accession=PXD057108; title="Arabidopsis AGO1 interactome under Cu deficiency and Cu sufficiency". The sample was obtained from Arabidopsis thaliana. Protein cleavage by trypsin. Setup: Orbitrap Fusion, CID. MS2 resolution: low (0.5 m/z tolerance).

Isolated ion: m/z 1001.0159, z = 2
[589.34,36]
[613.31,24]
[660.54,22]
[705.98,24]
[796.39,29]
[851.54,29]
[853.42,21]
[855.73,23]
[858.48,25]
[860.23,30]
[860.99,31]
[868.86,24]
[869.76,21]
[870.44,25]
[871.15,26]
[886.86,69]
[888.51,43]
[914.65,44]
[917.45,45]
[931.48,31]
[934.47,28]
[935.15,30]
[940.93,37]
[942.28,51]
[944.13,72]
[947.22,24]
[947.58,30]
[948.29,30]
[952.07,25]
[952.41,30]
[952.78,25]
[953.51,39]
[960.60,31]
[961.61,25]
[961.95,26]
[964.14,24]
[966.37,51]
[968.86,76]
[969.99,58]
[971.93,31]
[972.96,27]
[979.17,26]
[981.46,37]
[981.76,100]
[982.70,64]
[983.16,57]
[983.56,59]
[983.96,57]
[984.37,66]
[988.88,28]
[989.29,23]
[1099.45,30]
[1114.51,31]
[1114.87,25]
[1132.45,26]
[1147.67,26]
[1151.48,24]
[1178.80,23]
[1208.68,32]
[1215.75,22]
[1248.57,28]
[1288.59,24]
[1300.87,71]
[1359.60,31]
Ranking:
1. YFDQFGEILEAVIITDK - 90%
Molecular formula: C94H141N19O29; Monoisotopic mass: 2000.0143 Da; Precursor error: +1.5 ppm; Bond coverage: 4 of 16; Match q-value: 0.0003; Observed mass: 2000.017 Da; Stretches of unproven order: Y1-F5, G6-E7, E10-V12, I13-K17
Fragment ions: 1300.87 is y12; 888.51 is y8; 589.34 is y5; 1114.51 is y10; 870.44 is b7-NH3 or y8-H2O